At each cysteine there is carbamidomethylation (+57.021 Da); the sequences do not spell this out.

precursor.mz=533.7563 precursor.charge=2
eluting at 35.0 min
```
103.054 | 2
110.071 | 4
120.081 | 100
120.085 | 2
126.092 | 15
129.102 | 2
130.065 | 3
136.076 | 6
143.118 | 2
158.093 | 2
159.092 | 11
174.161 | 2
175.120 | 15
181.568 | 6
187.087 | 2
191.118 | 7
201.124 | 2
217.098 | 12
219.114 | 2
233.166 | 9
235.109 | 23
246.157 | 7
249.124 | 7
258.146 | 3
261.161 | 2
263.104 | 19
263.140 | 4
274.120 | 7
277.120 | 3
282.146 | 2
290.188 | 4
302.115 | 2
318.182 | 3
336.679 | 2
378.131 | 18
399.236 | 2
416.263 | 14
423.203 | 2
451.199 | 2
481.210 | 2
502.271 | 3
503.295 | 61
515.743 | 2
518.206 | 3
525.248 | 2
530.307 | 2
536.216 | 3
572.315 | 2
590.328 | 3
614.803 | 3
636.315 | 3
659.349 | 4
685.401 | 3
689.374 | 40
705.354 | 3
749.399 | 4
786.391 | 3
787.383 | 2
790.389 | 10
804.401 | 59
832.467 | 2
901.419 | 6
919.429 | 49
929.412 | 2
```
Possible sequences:
1. FDDWSK(+42.01)AR, probable, 90%
Mods: acetylation on K6
Formula: C48H67N13O15
Precursor error: +9.5 ppm
Explained intensity: 76%
Taxon: Saccharomyces cerevisiae
Assignments:
- 175.120: y1
- 246.157: y2
- 416.263: y3
- 503.295: y4
- 689.374: y5
- 804.401: y6
- 919.429: y7
- 263.104: b2
- 378.131: b3
- 158.093: y1-NH3
- 399.236: y3-NH3
- 336.679: y5-NH3++
- 786.391: y6-H2O
- 787.383: y6-NH3
- 901.419: y7-H2O
- 235.109: a2
- 258.146: internal SK(+42.01)
- 274.120: internal WS
- 302.115: internal DW
- 120.081: immonium F
- 126.092: immonium K(ac)-NH3
- 143.118: immonium K(ac)
- 159.092: immonium W

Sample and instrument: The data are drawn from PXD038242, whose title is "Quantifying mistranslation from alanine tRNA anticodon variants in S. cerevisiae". Organism(s): Saccharomyces cerevisiae. Digestion was done with trypsin. Instrument: Orbitrap Eclipse; fragmentation: HCD.